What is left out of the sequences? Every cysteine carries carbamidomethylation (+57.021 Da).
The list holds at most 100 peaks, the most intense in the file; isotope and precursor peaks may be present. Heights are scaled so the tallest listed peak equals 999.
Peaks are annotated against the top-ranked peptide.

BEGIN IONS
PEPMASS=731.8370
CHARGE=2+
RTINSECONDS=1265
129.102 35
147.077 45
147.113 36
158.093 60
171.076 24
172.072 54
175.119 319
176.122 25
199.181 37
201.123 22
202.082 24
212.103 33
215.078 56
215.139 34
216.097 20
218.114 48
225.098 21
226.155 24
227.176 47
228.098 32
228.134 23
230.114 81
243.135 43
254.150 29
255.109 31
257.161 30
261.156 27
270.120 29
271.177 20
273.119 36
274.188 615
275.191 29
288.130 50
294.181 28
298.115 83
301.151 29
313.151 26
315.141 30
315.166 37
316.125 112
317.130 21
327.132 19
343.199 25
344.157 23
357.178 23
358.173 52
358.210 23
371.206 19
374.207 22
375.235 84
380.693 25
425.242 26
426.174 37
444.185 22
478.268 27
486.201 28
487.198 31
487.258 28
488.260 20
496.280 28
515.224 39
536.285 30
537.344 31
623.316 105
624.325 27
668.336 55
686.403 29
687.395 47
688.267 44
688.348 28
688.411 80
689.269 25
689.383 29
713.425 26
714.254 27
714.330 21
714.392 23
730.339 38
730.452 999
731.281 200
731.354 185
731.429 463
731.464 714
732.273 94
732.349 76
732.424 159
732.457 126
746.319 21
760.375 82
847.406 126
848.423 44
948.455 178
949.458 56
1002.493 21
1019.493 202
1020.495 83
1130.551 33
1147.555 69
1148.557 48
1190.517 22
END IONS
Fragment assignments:
175.119	y1 +R
274.188	y2 +V
536.285	y4 +FD
623.316	y5 +S
760.375	y6 +H
380.693	y6(2+)
847.406	y7 +S
948.455	y8 +T
1019.493	y9 +A
1147.555	y10 +Q
215.078	b2 +(carb)-GN
316.125	b3 +T
444.185	b4 +Q
515.224	b5 +A
158.093	y1-NH3
257.161	y2-NH3
371.206	y3-H2O
298.115	b3-H2O
426.174	b4-H2O
288.130	a3
212.103	int TQ-H2O
216.097	int NT
225.098	int SH
230.114	int TQ
301.151	int TQA
344.157	int NTQ
487.198	int HSFD
176.122	y1 13C
275.191	y2 13C
317.130	b3 13C
624.325	y5 13C
949.458	y8 13C
1020.495	y9 13C
1148.557	y10 13C
Rank 1: (carb)-GNTQATSHSFDVR [firm, 99%]
Modifications: carbamylation on the N-terminus; Molecular formula: C59H91N21O23; Calculated monoisotopic mass: 1461.6597 Da; Precursor error: -0.2 ppm; Explained intensity: 36%; Bond coverage: 10 of 12; Neutral mass: 1461.659 Da; Residues whose order the peaks leave open: G1-N2, F10-D11

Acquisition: Sample organism: Homo sapiens. Sample conditions: clinical group: histologically normal; time: adult; material: monocytes; extract: basic reversed-phase peptide fractionation; method: basic reversed-phase fractionation, LTQ Orbitrap Elite; fraction: 26. Protease used: trypsin. Fragmentation mode: HCD.